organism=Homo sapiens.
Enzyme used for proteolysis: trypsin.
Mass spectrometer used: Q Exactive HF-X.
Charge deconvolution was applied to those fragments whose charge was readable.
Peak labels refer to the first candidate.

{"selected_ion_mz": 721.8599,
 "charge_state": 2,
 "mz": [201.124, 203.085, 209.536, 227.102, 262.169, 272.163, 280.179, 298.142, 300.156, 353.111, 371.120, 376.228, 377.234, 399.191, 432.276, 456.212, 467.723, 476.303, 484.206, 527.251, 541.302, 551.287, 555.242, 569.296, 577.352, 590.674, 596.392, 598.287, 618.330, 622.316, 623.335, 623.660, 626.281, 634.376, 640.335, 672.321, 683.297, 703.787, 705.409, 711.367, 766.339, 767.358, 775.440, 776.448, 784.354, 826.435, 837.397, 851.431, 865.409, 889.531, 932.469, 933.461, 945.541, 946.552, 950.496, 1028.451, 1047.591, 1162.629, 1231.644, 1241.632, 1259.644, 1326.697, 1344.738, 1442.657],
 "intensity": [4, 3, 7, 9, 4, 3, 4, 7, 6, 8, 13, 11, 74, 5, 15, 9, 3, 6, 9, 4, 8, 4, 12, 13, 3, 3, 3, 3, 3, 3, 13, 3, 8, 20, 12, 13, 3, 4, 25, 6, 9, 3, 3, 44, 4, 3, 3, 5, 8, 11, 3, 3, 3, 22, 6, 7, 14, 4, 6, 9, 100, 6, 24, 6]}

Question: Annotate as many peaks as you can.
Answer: int TV 201.12, int PE 227.10, y2-18 262.17, int TGL 272.16, y2 280.18, b3-98 298.14, y3 377.23, b4-98 399.19, b5-98 456.21, y4 476.30, b6-98 569.30, y5 577.35, y6 634.38, b7-98 640.34, y7 705.41, b8-98 711.37, y8 776.45, y9 889.53, y10 946.55, y11 1047.59, y12 1162.63, y13-98 1231.64

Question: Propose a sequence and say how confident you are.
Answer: IS[+79.9663]DTGLAAGTVPEK[+4.0251]
Estimated probability: 98%

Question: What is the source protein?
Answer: Lysine-specific demethylase 3B (KDM3B, Q7LBC6), residues 436 to 449.